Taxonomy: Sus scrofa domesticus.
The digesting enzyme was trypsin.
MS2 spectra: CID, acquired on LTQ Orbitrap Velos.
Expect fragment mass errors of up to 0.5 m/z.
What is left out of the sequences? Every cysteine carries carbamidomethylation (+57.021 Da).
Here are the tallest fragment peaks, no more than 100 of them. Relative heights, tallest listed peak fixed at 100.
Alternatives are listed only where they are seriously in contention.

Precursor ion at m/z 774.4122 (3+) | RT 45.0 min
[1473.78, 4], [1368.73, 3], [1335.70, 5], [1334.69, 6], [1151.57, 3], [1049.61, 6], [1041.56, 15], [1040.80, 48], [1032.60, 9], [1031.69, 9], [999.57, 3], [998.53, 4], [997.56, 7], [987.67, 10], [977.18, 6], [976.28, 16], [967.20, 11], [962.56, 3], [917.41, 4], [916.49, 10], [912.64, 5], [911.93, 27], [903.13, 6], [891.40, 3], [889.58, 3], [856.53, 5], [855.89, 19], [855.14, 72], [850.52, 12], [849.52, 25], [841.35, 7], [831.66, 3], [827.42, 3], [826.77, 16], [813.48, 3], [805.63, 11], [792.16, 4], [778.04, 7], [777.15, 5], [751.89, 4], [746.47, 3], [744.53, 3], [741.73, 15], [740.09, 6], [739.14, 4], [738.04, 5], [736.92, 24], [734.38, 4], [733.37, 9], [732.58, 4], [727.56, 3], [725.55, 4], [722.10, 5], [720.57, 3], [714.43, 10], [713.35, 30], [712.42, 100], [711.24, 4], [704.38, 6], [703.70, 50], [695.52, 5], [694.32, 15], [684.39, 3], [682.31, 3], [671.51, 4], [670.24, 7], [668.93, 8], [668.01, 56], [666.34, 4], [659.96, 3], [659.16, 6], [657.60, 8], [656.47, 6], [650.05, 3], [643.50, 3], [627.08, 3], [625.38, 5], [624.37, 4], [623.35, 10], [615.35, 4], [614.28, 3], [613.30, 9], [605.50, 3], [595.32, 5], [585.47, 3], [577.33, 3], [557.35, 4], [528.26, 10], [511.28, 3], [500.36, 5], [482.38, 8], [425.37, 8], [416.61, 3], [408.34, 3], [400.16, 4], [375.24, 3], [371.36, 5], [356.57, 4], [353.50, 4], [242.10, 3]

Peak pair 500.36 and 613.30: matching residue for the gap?
The spacing comes out at 112.94. That corresponds to leucine or isoleucine (L/I), residue mass 113.08.

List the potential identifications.
  IKEELGVFAPSTSLHPSQRPQ	firm, 99%

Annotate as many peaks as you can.
712.42 y6
855.14 y16++
668.01 y12++
703.70 y13++
1040.80 y19++
713.35 y6 iso1
911.93 y17++
849.52 y7
736.92 b14++ or y20+++
976.28 y18++
826.77 y15++
850.52 y7 iso1
805.63 b15++
967.20 y18-H2O++
916.49 b8
987.67 b9
528.26 y4
613.30 b5
1031.69 y19-H2O++ or y9-H2O
425.37 y7++
1334.69 y12
1049.61 y9
1335.70 y12 iso1
371.36 b3
777.15 y14++
595.32 b5-H2O
500.36 b4
615.35 y5
917.41 b8 iso1
400.16 y3
962.56 y8
614.28 b5 iso1
242.10 b2
511.28 y4-NH3

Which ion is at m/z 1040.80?
m/z 1040.80 is identified as y19++, representing the last 19 residues (EELGVFAPSTSLHPSQRPQ), charge 2+.